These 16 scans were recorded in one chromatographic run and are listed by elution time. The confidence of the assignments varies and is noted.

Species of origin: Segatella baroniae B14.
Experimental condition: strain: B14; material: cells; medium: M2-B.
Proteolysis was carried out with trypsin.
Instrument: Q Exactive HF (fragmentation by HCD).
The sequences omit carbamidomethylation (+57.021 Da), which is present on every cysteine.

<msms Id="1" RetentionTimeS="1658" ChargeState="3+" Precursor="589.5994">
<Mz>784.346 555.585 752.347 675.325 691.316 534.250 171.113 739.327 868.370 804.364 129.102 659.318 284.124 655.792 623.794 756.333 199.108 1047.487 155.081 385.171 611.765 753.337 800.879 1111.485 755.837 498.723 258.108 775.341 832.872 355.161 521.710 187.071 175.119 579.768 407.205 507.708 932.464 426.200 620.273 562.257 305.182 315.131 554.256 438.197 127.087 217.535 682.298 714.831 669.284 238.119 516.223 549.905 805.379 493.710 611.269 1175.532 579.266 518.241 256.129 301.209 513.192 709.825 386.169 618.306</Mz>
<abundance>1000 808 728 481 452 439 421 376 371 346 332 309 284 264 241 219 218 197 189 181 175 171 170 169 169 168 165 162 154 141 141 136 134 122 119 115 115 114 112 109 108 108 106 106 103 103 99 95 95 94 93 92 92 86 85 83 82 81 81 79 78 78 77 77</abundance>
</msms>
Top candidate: TPGEAAQDKEGM[Oxidation]QTMR via the M+1 peak, probability 95%
Theoretical neutral mass: 1764.7771 Da; Matched intensity: 74%; Protein: Multimeric flavodoxin WrbA family protein (PBR_0834, D8E0K9)
Fragment matches: a2 at 171.113 | y1 at 175.119 | b2 at 199.108 | b3-H2O at 238.119 | b3 at 256.129 | internal GEA at 258.108 | internal PGE at 284.124 | internal AQD at 315.131 | internal PGEA at 355.161 | b4 at 385.171 | internal AAQD at 386.169 | y3 at 407.205 | internal PGEAA at 426.200 | b5-H2O at 438.197 | y4-NH3 at 518.241 | internal PGEAAQ at 554.256 | y15 3+ at 555.585 | y10-H2O 2+ at 611.269 | y10-NH3 2+ at 611.765 | y5-CH4SO at 618.306 | y10 2+ at 620.273 | y11-CH4SO 2+ at 623.794 | y11 2+ at 655.792 | y12-CH4SO 2+ at 659.318 | y6-CH4SO at 675.325 | y5 at 682.298 | y12 2+ at 691.316 | y6 at 739.327 | y14-CH4SO 2+ at 752.347 | y13 2+ at 755.837 | y13 2+ M+1 at 756.333 | y14-H2O 2+ at 775.341 | y14 2+ at 784.346 | y7-CH4SO at 804.364 | y15 2+ at 832.872 | y7 at 868.370 | y8-CH4SO at 932.464 | y9-CH4SO at 1047.487 | y9 at 1111.485

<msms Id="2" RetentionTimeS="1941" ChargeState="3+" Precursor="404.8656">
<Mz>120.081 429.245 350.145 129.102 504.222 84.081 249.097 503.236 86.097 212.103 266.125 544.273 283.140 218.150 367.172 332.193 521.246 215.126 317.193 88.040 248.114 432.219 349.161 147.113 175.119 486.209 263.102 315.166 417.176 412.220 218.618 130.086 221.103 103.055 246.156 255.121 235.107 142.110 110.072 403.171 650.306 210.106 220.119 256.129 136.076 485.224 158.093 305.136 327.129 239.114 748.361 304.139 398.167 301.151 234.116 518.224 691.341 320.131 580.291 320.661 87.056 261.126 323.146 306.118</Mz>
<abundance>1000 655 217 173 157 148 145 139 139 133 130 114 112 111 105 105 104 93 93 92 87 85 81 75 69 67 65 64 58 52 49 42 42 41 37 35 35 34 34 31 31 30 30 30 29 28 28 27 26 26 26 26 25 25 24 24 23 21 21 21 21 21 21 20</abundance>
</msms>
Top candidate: QHTPGFDPNAK via the M+1 peak, probability 99%
Theoretical neutral mass: 1210.5731 Da; Matched intensity: 81%; Protein: Pseudouridine synthase B, ribosomal large subunit (rluB, D8DZW4)
Fragment matches: immonium K-NH3 at 84.081 | immonium N at 87.056 | immonium D at 88.040 | immonium H at 110.072 | immonium F at 120.081 | y1-H2O at 129.102 | y1-NH3 at 130.086 | y1 at 147.113 | internal PN at 212.103 | y4 2+ at 215.126 | y2 at 218.150 | internal HT-H2O at 221.103 | internal FD-CO at 235.107 | internal HT at 239.114 | b2-H2O at 248.114 | b2-NH3 at 249.097 | internal TPG at 256.129 | b5 2+ at 261.126 | internal FD at 263.102 | b2 at 266.125 | internal PNA at 283.140 | y3-NH3 at 315.166 | internal DPN at 327.129 | y3 at 332.193 | b3-H2O at 349.161 | b3-NH3 at 350.145 | b3 at 367.172 | internal DPNA at 398.167 | y4-NH3 at 412.220 | internal PGFD at 417.176 | y4 at 429.245 | b5-H2O at 503.236 | b5-NH3 at 504.222 | b5 at 521.246 | y5 at 544.273 | b6-H2O at 650.306 | y6 at 691.341 | y7 at 748.361

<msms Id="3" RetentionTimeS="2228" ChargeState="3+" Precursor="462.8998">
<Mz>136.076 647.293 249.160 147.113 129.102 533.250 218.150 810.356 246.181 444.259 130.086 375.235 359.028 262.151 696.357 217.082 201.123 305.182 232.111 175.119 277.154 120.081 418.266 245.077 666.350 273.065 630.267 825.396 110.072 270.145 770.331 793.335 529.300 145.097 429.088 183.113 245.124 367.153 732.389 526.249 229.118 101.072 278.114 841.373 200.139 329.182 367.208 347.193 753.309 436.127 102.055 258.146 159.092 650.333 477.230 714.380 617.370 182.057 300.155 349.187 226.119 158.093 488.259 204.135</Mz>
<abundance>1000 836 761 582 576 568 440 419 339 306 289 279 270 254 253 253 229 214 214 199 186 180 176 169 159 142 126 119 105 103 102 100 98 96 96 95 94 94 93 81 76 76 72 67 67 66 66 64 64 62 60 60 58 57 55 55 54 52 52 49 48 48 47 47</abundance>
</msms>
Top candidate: SD[Dehydrated]LNDKDAQLSAK, probability 65%; else S[Dehydrated]DLNDKDAQLSAK, probability 10%; else SDLND[Dehydrated]KDAQLSAK, probability 5%
Protein: Putative immunoreactive 43 kDa antigen PG32 (PBR_2501, D8DZE1)
Fragment matches for the first candidate: immonium Q at 101.072 | y1-H2O at 129.102 | y1-NH3 at 130.086 | y1 at 147.113 | y2-H2O at 200.139 | y2-NH3 at 201.123 | y2 at 218.150 | a3 at 270.145 | y3 at 305.182 | internal QLS at 329.182 | y4 at 418.266 | y9 2+ at 488.259 | y5-NH3 at 529.300 | b10-NH3 2+ at 533.250 | y12 2+ at 650.333 | y7-H2O at 714.380 | y7 at 732.389 | b7-NH3 at 753.309 | b7 at 770.331 | b8 at 841.373

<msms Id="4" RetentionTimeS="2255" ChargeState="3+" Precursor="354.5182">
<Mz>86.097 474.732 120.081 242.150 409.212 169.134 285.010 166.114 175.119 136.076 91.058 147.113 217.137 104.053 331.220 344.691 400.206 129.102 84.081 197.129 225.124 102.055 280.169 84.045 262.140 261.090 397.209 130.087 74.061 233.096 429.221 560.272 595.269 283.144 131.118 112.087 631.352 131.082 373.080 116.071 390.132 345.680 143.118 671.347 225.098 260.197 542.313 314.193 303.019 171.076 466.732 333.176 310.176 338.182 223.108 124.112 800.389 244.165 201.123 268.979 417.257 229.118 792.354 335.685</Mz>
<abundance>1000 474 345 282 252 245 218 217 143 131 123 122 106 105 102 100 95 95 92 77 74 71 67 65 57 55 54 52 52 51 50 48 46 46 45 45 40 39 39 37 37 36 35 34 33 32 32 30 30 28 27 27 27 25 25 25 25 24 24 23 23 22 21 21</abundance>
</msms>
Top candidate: none found

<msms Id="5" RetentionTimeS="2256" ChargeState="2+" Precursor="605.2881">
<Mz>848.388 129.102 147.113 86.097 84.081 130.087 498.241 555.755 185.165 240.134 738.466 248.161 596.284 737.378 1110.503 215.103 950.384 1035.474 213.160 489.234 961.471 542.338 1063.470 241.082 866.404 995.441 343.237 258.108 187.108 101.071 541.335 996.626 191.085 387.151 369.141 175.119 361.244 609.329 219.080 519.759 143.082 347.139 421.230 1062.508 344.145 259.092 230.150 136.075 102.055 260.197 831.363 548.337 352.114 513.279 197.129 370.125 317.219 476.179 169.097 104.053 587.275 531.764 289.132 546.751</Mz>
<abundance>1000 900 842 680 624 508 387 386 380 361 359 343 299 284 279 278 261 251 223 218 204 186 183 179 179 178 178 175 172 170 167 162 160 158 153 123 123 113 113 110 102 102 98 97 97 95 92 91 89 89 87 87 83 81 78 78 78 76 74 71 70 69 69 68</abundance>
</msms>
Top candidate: unassigned

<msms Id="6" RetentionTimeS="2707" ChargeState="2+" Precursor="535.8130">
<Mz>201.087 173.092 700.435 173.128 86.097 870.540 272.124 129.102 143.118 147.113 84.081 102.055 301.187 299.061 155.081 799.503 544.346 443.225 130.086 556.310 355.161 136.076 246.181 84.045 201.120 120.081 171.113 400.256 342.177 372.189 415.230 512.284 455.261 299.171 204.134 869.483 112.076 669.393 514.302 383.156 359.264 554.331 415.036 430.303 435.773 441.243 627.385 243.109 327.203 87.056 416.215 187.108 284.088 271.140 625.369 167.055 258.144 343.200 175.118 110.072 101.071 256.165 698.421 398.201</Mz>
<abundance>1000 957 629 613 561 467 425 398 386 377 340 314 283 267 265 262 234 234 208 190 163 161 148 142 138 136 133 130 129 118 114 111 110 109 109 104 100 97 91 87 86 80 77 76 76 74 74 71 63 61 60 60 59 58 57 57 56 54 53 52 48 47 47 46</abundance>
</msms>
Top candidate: AEAVK[Formyl]NALVK, probability 90%
Theoretical neutral mass: 1069.6132 Da; Mass error: -1.6 ppm; Matched intensity: 65%; Protein: Putative immunoreactive 43 kDa antigen PG32 (PBR_2501, D8DZE1)
Fragment matches: immonium E-H2O at 84.045 | immonium K-NH3 at 84.081 | immonium L/I at 86.097 | immonium N at 87.056 | immonium E at 102.055 | y1-H2O at 129.102 | y1-NH3 at 130.086 | internal AV-CO at 143.118 | y1 at 147.113 | internal AV at 171.113 | a2 at 173.092 | b2 at 201.087 | y2 at 246.181 | internal VK[Formyl] at 256.165 | internal K[Formyl]N at 271.140 | b3 at 272.124 | internal NAL at 299.171 | internal AVK[Formyl] at 327.203 | internal K[Formyl]NA at 342.177 | y3 at 359.264 | y7 2+ at 400.256 | y4 at 430.303 | y8 2+ at 435.773 | internal AVK[Formyl]N at 441.243 | internal K[Formyl]NAL at 455.261 | y5 at 544.346 | y6 at 700.435 | y7 at 799.503 | y8 at 870.540

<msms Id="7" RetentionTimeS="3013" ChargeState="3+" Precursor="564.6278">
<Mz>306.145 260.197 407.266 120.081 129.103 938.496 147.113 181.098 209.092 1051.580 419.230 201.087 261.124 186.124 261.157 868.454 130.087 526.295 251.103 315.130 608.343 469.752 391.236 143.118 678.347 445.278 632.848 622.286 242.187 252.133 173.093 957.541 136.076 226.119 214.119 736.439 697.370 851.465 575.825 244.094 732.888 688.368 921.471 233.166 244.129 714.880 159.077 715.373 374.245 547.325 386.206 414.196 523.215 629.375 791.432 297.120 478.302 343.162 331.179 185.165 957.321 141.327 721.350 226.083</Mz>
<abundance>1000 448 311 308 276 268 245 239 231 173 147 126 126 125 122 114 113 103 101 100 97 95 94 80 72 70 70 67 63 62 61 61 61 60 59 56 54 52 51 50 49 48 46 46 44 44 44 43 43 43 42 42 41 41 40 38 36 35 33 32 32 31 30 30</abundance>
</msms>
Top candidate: EPAENVISDKYALNK via the M+1 peak, probability 99%
Theoretical neutral mass: 1689.8574 Da; Matched intensity: 38%; Protein: DUF4468 domain-containing protein (PBR_0165, D8DYB2)
Fragment matches: y1-H2O at 129.103 | y1-NH3 at 130.087 | immonium Y at 136.076 | y1 at 147.113 | b2-H2O at 209.092 | y2-NH3 at 244.129 | y2 at 261.157 | internal AEN-H2O at 297.120 | internal AEN at 315.130 | internal ENV at 343.162 | y3 at 374.245 | y4 at 445.278 | y8 2+ at 469.752 | b5-H2O at 523.215 | y9 2+ at 526.295 | y10 2+ at 575.825 | y5 at 608.343 | b6-H2O at 622.286 | y11 2+ at 632.848 | y12-H2O 2+ at 688.368 | y12 2+ at 697.370 | y13 2+ at 732.888 | y6 at 736.439 | y7 at 851.465 | y8-NH3 at 921.471 | y8 at 938.496 | y9 at 1051.580

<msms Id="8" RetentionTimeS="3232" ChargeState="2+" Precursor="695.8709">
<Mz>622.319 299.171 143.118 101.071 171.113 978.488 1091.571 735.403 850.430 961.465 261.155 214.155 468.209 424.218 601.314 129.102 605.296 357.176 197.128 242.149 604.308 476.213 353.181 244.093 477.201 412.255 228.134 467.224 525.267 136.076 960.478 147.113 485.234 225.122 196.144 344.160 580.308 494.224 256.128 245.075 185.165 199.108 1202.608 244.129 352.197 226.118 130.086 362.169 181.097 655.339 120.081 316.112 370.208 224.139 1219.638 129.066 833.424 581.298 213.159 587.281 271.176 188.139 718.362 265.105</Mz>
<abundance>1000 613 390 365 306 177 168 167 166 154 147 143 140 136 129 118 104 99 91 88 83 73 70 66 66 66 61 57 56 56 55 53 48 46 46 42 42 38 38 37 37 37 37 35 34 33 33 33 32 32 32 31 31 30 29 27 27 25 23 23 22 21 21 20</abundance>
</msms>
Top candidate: AVQIQDIPTYNK via the M+1 peak, probability 99%
Theoretical neutral mass: 1388.7300 Da; Matched intensity: 84%; Protein: Uncharacterized protein (PBR_1497, D8DTR3)
Fragment matches: immonium Q at 101.071 | y1-H2O at 129.102 | y1-NH3 at 130.086 | immonium Y at 136.076 | a2 at 143.118 | y1 at 147.113 | b2 at 171.113 | internal PT-H2O at 181.097 | internal PT at 199.108 | internal QI-CO at 214.155 | internal VQ at 228.134 | internal QI at 242.149 | internal QD at 244.093 | y2-NH3 at 244.129 | y2 at 261.155 | a3 at 271.176 | b3 at 299.171 | internal PTY-H2O at 344.160 | internal IQD at 357.176 | internal PTY at 362.169 | internal QIQ at 370.208 | b4 at 412.255 | y3 at 424.218 | internal PTYN at 476.213 | internal QIQD at 485.234 | y4 at 525.267 | y10-H2O 2+ at 601.314 | y5-H2O at 604.308 | y5-NH3 at 605.296 | y5 at 622.319 | b6 at 655.339 | y6 at 735.403 | y7 at 850.430 | y8-H2O at 960.478 | y8-NH3 at 961.465 | y8 at 978.488 | y9 at 1091.571 | y10-NH3 at 1202.608 | y10 at 1219.638

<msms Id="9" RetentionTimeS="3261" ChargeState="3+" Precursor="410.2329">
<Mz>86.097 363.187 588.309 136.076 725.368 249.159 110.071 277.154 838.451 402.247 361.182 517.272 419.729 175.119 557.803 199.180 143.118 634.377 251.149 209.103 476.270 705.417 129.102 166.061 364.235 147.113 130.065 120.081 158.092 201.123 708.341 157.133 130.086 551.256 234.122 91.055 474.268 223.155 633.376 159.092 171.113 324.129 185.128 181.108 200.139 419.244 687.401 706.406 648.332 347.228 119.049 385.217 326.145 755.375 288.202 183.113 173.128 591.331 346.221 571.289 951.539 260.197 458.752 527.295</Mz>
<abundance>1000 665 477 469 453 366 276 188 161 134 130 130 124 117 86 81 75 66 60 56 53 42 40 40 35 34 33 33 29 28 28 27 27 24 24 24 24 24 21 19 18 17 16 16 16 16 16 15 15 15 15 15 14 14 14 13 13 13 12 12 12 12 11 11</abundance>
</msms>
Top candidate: IYLIHADNLR via the M+1 peak, probability 99%
Theoretical neutral mass: 1226.6772 Da; Matched intensity: 83%; Protein: Organic solvent tolerance-like N-terminal domain-containing protein (PBR_2814, D8DZV3)
Fragment matches: immonium L/I at 86.097 | immonium H at 110.071 | immonium Y at 136.076 | y1-NH3 at 158.092 | y1 at 175.119 | internal HA-CO at 181.108 | internal HA at 209.103 | internal IH-CO at 223.155 | a2 at 249.159 | internal IH at 251.149 | b2 at 277.154 | y2 at 288.202 | internal HAD at 324.129 | y6 2+ at 363.187 | internal LIH at 364.235 | y3-NH3 at 385.217 | y3 at 402.247 | y7 2+ at 419.729 | y8 2+ at 476.270 | y4 at 517.272 | b9 2+ at 527.295 | y9 2+ at 557.803 | y5 at 588.309 | y6-NH3 at 708.341 | y6 at 725.368 | y7 at 838.451 | y8 at 951.539

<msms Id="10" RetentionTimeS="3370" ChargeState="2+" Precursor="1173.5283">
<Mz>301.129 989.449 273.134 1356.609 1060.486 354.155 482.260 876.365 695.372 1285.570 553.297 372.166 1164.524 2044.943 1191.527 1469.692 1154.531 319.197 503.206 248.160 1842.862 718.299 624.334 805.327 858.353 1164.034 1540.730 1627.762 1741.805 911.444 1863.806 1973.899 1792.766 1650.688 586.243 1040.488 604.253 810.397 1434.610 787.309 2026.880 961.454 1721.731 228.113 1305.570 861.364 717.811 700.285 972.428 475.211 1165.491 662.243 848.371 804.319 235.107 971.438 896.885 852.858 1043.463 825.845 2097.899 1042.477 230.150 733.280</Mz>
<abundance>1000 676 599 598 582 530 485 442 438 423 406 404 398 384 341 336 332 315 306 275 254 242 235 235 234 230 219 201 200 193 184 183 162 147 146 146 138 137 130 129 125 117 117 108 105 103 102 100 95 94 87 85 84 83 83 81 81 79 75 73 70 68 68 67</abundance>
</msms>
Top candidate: HYAMTNSALAMNETDAAAYATK via the M+1 peak, probability 99%
Theoretical neutral mass: 2344.0464 Da; Matched intensity: 95%; Protein: Putative RagA protein (PBR_0001, D8DXH1)
Fragment matches: y2-H2O at 230.150 | internal YA at 235.107 | y2 at 248.160 | a2 at 273.134 | b2 at 301.129 | y3 at 319.197 | b3-H2O at 354.155 | b3 at 372.166 | a4 at 475.211 | y4 at 482.260 | b4 at 503.206 | y5 at 553.297 | b5-H2O at 586.243 | b5 at 604.253 | y6 at 624.334 | y7 at 695.372 | b6-H2O at 700.285 | b13 2+ at 717.811 | b6 at 718.299 | b7 at 805.327 | y8 at 810.397 | b15 2+ at 825.845 | a8 at 848.371 | b16-NH3 2+ at 852.858 | b8-H2O at 858.353 | b16 2+ at 861.364 | b8 at 876.365 | b17 2+ at 896.885 | y9 at 911.444 | a9 at 961.454 | b9-H2O at 971.438 | b9-NH3 at 972.428 | b9 at 989.449 | y10 at 1040.488 | b10-H2O at 1042.477 | b10-NH3 at 1043.463 | b10 at 1060.486 | y11 at 1154.531 | p-H2O 2+ at 1164.034 | p-NH3 2+ at 1164.524 | b11 at 1191.527 | y12 at 1285.570 | b12 at 1305.570 | y13 at 1356.609 | b13 at 1434.610 | y14 at 1469.692 | y15 at 1540.730 | y16 at 1627.762 | b15 at 1650.688 | b16 at 1721.731 | y17 at 1741.805 | b17 at 1792.766 | y18 at 1842.862 | b18 at 1863.806 | y19 at 1973.899 | y20 at 2044.943 | b20 at 2097.899

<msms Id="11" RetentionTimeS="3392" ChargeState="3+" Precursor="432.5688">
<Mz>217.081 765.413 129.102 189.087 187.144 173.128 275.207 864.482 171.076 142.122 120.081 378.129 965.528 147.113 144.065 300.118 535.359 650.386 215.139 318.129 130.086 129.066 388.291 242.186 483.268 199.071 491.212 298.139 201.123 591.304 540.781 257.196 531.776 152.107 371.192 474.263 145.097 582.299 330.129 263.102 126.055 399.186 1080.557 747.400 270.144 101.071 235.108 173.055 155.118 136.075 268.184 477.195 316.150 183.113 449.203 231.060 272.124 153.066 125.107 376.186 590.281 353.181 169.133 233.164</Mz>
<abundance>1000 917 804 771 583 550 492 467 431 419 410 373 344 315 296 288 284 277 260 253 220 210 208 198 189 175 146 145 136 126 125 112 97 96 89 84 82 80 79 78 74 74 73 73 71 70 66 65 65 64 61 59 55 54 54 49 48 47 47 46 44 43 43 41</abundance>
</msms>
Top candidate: ITDTVDDFLKK via the M+1 peak, probability 99%
Theoretical neutral mass: 1293.6816 Da; Matched intensity: 82%; Protein: Conserved domain protein (PBR_1366, D8DUP3)
Fragment matches: immonium F at 120.081 | y1-H2O at 129.102 | y1-NH3 at 130.086 | y1 at 147.113 | internal TV-CO at 173.128 | internal TV-H2O at 183.113 | a2 at 187.144 | internal TD-CO at 189.087 | internal TD-H2O at 199.071 | internal TV at 201.123 | b2 at 215.139 | internal TD at 217.081 | internal DD at 231.060 | internal DF-CO at 235.108 | internal LK at 242.186 | y2-H2O at 257.196 | internal DF at 263.102 | y4 2+ at 268.184 | y2 at 275.207 | internal DTV-H2O at 298.139 | internal TDT-H2O at 300.118 | internal DTV at 316.150 | internal TDT at 318.129 | internal VDD at 330.129 | internal DFL at 376.186 | internal DDF at 378.129 | y3 at 388.291 | y8-H2O 2+ at 474.263 | internal VDDF at 477.195 | y8 2+ at 483.268 | internal DDFL at 491.212 | y9-H2O 2+ at 531.776 | y4 at 535.359 | y9 2+ at 540.781 | y10-H2O 2+ at 582.299 | y10 2+ at 591.304 | y5 at 650.386 | y6-H2O at 747.400 | y6 at 765.413 | y7 at 864.482 | y8 at 965.528 | y9 at 1080.557

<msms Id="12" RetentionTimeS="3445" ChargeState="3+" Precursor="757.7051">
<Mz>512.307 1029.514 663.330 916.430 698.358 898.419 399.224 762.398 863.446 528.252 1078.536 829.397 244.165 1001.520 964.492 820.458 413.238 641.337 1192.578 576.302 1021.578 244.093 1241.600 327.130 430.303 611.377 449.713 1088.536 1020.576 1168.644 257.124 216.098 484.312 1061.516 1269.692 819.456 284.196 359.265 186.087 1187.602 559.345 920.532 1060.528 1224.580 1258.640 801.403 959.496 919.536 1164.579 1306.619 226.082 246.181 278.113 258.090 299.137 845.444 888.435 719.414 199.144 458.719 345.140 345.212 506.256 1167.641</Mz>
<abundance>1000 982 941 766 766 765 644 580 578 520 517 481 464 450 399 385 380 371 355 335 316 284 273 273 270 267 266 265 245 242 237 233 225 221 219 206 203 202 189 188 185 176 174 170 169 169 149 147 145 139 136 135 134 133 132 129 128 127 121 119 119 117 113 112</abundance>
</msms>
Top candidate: RANADLGMSLYNTTVSGSSTPK via the M+1 peak, probability 99%
Theoretical neutral mass: 2269.1009 Da; Matched intensity: 61%; Protein: Peptidase, M16 family (PBR_1208, D8DZ96)
Fragment matches: internal AN at 186.087 | internal NT at 216.098 | y2 at 244.165 | internal ANA at 257.124 | internal YN at 278.113 | y3 at 345.212 | b9-H2O 2+ at 449.713 | b9 2+ at 458.719 | b10-H2O 2+ at 506.256 | b5 at 528.252 | y6 at 576.302 | b6 at 641.337 | y7 at 663.330 | b7 at 698.358 | y8 at 762.398 | a8 at 801.403 | b8 at 829.397 | y9 at 863.446 | a9 at 888.435 | b9-H2O at 898.419 | b9 at 916.430 | y10 at 964.492 | a10 at 1001.520 | b10 at 1029.514 | y11-H2O at 1060.528 | y11-NH3 at 1061.516 | y11 at 1078.536 | a11 at 1164.579 | b11 at 1192.578 | y12-NH3 at 1224.580 | y12 at 1241.600 | b12 at 1306.619

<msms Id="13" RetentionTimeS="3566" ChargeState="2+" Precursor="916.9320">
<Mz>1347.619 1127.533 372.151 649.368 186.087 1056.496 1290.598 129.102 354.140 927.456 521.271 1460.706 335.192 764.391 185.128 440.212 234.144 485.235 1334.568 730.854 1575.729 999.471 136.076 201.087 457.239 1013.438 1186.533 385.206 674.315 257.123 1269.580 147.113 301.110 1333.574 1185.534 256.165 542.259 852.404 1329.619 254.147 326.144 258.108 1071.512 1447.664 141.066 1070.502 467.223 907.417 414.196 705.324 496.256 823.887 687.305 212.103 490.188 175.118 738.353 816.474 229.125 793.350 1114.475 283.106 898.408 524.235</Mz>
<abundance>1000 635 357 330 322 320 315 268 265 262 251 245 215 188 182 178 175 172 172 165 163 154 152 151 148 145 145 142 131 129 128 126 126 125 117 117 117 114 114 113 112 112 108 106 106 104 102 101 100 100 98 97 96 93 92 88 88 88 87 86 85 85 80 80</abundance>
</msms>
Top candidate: GGAADLGYAEYDKWTSK via the M+1 peak, probability 99%
Theoretical neutral mass: 1830.8424 Da; Matched intensity: 67%; Protein: Uncharacterized protein (PBR_1091, D8E002)
Fragment matches: y1-H2O at 129.102 | immonium Y at 136.076 | y1 at 147.113 | b3 at 186.087 | internal AE at 201.087 | y2 at 234.144 | b4 at 257.123 | internal AAD at 258.108 | y3 at 335.192 | b5-H2O at 354.140 | b5 at 372.151 | a6 at 457.239 | b6-H2O at 467.223 | b6 at 485.235 | y4 at 521.271 | b7 at 542.259 | y5 at 649.368 | y11 2+ at 674.315 | b8-H2O at 687.305 | b8 at 705.324 | y12 2+ at 730.854 | y6 at 764.391 | y14 2+ at 823.887 | p-H2O 2+ at 907.417 | y7 at 927.456 | y8 at 1056.496 | y9 at 1127.533 | y10 at 1290.598 | y11-H2O at 1329.619 | y11 at 1347.619 | y12 at 1460.706 | y13 at 1575.729

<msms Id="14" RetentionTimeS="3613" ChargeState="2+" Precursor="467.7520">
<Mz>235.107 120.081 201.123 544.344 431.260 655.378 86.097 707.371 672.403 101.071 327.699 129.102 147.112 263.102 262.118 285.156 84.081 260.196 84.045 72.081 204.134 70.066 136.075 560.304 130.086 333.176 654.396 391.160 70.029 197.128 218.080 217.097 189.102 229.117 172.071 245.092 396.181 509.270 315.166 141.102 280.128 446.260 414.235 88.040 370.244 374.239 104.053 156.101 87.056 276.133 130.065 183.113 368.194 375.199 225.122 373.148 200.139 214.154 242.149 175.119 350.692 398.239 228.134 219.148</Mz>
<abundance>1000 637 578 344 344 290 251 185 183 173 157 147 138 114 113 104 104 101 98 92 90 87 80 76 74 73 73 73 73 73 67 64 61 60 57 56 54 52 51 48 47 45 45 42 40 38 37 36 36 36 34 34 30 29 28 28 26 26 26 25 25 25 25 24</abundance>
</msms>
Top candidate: N[Deamidated]FQLGNLK, probability 98%
Theoretical neutral mass: 933.4920 Da; Mass error: -2.7 ppm; Matched intensity: 64%; Protein: Sialic acid-specific 9-O-acetylesterase (PBR_0354, D8DY05)
Fragment matches: immonium Q-NH3 at 84.045 | immonium K-NH3 at 84.081 | immonium L/I at 86.097 | immonium N at 87.056 | a1 at 88.040 | immonium Q at 101.071 | immonium F at 120.081 | y1-H2O at 129.102 | y1-NH3 at 130.086 | y1 at 147.112 | internal GN at 172.071 | internal NL-CO at 200.139 | internal QL-CO at 214.154 | internal NL at 228.134 | a2 at 235.107 | internal QL at 242.149 | b2-H2O at 245.092 | y2 at 260.196 | b2 at 263.102 | internal FQ at 276.133 | internal LGN at 285.156 | b3-H2O at 373.148 | y3 at 374.239 | b3 at 391.160 | internal LGNL at 398.239 | y4-NH3 at 414.235 | y4 at 431.260 | y5 at 544.344 | y6-NH3 at 655.378 | y6 at 672.403

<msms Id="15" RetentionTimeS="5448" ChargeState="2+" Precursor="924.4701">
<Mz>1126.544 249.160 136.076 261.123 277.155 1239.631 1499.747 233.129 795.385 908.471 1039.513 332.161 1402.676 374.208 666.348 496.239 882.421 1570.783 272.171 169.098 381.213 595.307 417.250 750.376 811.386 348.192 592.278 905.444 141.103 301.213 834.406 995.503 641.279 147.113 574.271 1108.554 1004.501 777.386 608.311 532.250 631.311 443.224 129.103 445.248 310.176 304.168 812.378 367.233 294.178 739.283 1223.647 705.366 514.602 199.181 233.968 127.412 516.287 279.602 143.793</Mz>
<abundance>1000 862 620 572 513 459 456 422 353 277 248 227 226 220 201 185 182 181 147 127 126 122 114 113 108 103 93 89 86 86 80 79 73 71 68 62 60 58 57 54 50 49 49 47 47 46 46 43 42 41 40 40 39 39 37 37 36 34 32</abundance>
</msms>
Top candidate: YIAPYISMIEAVDSFK via the M+1 peak, probability 99%
Theoretical neutral mass: 1845.9223 Da; Matched intensity: 83%; Protein: Pyridoxal phosphate homeostasis protein (PBR_2580, D8DYT5)
Fragment matches: y1-H2O at 129.103 | immonium Y at 136.076 | internal AP-CO at 141.103 | y1 at 147.113 | internal AP at 169.098 | internal PY-CO at 233.129 | a2 at 249.160 | internal PY at 261.123 | b2 at 277.155 | y2 at 294.178 | internal APY at 332.161 | b3 at 348.192 | internal PYI at 374.208 | y3 at 381.213 | a4 at 417.250 | b4 at 445.248 | y4 at 496.239 | internal PYISM at 592.278 | y5 at 595.307 | b5 at 608.311 | y6 at 666.348 | internal PYISMI at 705.366 | y13 2+ at 750.376 | y7-H2O at 777.386 | y7 at 795.385 | y8 at 908.471 | y9 at 1039.513 | y10 at 1126.544 | y11 at 1239.631 | y12 at 1402.676 | y13 at 1499.747 | y14 at 1570.783

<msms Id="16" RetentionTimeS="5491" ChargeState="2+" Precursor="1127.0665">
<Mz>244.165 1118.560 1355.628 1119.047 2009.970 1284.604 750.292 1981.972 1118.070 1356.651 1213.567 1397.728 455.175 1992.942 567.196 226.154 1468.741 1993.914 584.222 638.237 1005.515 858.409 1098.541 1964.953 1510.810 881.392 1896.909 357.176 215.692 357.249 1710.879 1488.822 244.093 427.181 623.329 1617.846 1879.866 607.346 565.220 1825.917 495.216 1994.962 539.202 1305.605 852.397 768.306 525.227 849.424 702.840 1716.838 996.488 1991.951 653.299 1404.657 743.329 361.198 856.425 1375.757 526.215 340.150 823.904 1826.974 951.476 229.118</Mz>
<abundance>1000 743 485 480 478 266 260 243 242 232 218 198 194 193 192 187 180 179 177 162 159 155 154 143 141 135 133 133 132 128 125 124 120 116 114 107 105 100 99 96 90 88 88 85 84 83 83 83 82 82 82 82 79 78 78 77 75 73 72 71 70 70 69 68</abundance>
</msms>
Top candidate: QDLADAELAQVEVLESYLPK with a sodium ion in place of a proton (+21.982 Da) (unlocalised), probability 90%
Protein: YqeY family protein (PBR_2748, D8DZ35)
Fragment matches: y2-H2O at 226.154 | internal DL at 229.118 | b2 at 244.093 | y2 at 244.165 | b3-NH3 at 340.150 | b3 at 357.176 | y3 at 357.249 | b5-H2O at 525.227 | b5-NH3 at 526.215 | y5 at 607.346 | b7 at 743.329 | y18 2+ at 1005.515 | p-H2O 2+ at 1118.070 | p-NH3 2+ at 1118.560 | b12 at 1305.605 | y12 at 1397.728 | b13 at 1404.657 | y13 at 1510.810 | y15 at 1710.879 | y16 at 1825.917 | b17-NH3 at 1879.866 | a18 at 1981.972 | b18-H2O at 1991.951 | b18-NH3 at 1992.942 | b18 at 2009.970